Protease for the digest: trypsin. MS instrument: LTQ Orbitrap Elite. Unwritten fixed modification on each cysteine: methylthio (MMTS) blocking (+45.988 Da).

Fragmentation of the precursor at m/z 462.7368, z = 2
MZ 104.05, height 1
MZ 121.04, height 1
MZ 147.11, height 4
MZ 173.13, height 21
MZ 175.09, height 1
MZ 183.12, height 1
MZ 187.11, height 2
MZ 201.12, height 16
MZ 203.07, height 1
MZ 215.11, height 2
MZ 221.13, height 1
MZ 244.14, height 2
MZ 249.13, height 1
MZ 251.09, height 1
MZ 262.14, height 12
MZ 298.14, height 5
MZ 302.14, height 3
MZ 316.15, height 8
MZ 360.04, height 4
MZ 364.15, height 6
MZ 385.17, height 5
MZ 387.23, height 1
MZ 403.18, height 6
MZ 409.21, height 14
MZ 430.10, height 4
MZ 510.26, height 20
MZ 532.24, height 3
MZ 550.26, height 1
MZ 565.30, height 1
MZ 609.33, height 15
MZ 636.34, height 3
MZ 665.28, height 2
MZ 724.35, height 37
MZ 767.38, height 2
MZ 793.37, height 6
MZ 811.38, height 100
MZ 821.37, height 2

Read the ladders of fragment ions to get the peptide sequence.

The uncharged mass of the precursor at m/z 462.7368 (2+) is 923.459 Da.

From the C-terminus, the y series, with water plus one proton (19.018) as its origin:
y1 147.11: +128.09 = K
y2 262.14: +115.03 = D
y3 409.21: +147.07 = F
y4 510.26: +101.05 = T
y5 609.33: +99.07 = V
y6 724.35: +115.02 = D
y7 811.38: +87.03 = S
Remainder from the last y ion to MH+: 113.09 = L/I

Reading from the N-terminal end, the b series starts at a proton (1.007):
b2 201.12: +200.11 = perhaps L/I + S, or T + V (order unknown)
b3 316.15: +115.03 = D

Answer: the peptide is ISDVTFDK, with calculated mass 923.460 Da. The ladders do not distinguish L from I.

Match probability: 0.99
Peak assignments: 811.38 (y7); 724.35 (y6); 173.13 (a2); 510.26 (y4); 201.12 (b2); 609.33 (y5); 409.21 (y3); 262.14 (y2); 316.15 (b3); 793.37 (y7-H2O); 364.15 (int(TFD)); 403.18 (int(SDVT)); 298.14 (b3-H2O); 147.11 (y1); 302.14 (int(SDV)); 183.12 (b2-H2O); 203.07 (int(SD))